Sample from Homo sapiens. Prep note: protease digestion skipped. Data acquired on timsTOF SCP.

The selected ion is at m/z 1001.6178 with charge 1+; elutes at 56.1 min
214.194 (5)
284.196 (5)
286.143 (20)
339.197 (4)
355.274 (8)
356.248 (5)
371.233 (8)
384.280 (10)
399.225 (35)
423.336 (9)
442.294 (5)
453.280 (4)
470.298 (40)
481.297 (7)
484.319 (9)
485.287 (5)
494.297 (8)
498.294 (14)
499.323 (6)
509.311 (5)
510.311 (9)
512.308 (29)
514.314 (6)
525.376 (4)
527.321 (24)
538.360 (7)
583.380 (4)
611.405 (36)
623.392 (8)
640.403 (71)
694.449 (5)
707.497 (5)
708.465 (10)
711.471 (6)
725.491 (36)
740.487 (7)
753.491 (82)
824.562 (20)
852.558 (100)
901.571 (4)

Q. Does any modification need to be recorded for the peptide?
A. Modifications to report: none.

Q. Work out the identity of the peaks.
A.
355.274: b3 +KII
470.298: b4 +D
527.321: b5 +G
640.403: b6 +L
753.491: b7 +L
852.558: b8 +V
509.311: b5-H2O
214.194: a2
499.323: a5
725.491: a7
824.562: a8
284.196: GLL internal
286.143: IDG internal
399.225: IIDG internal

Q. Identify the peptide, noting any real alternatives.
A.
- KIIDGLLVM [99%]

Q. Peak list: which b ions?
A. b3, b4, b5, b6, b7 and b8.

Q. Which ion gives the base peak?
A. At m/z 852.558 the ion is b8, which denotes the first 8 residues (KIIDGLLV), charge 1+.